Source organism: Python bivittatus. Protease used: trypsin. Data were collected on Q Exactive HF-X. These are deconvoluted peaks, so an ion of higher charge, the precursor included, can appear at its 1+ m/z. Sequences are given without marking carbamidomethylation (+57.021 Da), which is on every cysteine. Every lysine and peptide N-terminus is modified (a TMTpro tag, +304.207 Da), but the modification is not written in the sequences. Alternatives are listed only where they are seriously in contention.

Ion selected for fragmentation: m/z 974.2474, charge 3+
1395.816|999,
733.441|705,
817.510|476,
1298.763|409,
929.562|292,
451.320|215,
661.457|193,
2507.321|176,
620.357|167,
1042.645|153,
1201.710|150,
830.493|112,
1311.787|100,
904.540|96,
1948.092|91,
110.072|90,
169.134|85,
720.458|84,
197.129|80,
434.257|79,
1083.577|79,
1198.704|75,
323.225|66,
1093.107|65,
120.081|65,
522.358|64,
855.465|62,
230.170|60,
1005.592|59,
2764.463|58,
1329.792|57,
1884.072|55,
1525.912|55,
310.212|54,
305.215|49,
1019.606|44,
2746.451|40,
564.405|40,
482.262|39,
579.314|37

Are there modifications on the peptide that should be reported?
No modification to report.

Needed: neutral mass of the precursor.
A neutral mass of 2919.720 Da follows from (m/z − 1.00728) × 3.

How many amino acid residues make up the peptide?
A total of 23 residues.

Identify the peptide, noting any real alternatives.
ESVIPVLSSLPVPPPVTSPPTAK
Posterior probability: 0.99

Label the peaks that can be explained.
451.32: y1 | 522.36: y2 | 720.46: y4 | 817.51: y5 | 904.54: y6 | 1005.59: y7 | 1201.71: y9 | 1298.76: y10 | 1395.82: y11 | 434.26: b1 | 620.36: b3 | 733.44: b4 | 830.49: b5 | 929.56: b6 | 1042.65: b7 | 1329.79: b10 | 1525.91: b12 | 1198.70: b9-H2O | 1311.79: b10-H2O | 169.13: PV-CO internal | 197.13: PV internal | 310.21: VIP internal | 482.26: PPVTS internal | 579.31: PPPVTS internal | 305.22: tag ion

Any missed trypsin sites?
None present.

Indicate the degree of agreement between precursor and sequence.
The m/z should be 974.2467 in theory, so the error is +0.7 ppm.

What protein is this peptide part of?
Collagen alpha-1(XVIII) chain (COL18A1, A0A9F2WEF8), residues 87 to 109.